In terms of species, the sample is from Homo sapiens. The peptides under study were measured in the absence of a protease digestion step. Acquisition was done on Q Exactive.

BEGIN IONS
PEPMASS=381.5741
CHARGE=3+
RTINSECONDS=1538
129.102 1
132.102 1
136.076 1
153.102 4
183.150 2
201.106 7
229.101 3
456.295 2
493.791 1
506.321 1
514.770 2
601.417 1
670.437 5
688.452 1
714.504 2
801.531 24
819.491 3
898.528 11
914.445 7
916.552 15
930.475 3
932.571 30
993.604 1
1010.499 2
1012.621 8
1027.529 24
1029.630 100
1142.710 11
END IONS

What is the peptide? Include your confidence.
{"IPMSIRKGKL": "very strong"}

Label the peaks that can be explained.
y1 (132.102), y5 (601.417), y6 (714.504), y7 (801.531), y8 (932.571), y9 (1029.630), b9-H2O (993.604), a2 (183.150), parent (1142.710), int. PM-CO (201.106), int. PM (229.101)

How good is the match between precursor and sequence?
The m/z should be 381.5741 in theory, so the error is -0.1 ppm.